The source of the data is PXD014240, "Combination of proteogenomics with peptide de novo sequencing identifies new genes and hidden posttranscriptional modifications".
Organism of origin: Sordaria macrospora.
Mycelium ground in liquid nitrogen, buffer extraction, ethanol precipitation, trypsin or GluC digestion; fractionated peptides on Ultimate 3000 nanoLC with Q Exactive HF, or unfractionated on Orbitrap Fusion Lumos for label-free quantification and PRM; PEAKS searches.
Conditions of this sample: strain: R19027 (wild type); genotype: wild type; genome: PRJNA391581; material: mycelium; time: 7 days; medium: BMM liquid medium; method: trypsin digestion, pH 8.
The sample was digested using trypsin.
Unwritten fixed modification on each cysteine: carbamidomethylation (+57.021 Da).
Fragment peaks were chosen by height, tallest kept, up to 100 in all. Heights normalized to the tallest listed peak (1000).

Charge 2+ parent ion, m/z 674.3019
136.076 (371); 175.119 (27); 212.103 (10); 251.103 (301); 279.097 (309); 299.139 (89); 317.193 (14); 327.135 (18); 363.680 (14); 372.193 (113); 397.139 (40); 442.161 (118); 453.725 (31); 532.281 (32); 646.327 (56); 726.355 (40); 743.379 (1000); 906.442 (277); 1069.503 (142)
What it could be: {"DYYYPNSQAAR": "confident"}
Modifications: none; Theoretical neutral mass: 1346.5891 Da; Intensity explained: 99%; Source protein: Bilirubin oxidase (SMACR_07604, A0A8S9A408); Order not shown by the fragments: D1-Y2, S7-Q8
Labelled peaks: 136.076 is imm Y | 175.119 is y1 | 212.103 is internal-PN | 251.103 is a2 | 279.097 is b2 | 299.139 is internal-YY-CO | 317.193 is y3 | 327.135 is internal-YY | 363.680 is y7-NH3^2+ | 372.193 is y7^2+ | 442.161 is b3 | 453.725 is y8^2+ | 532.281 is y5 | 646.327 is y6 | 726.355 is y7-NH3 | 743.379 is y7 | 906.442 is y8 | 1069.503 is y9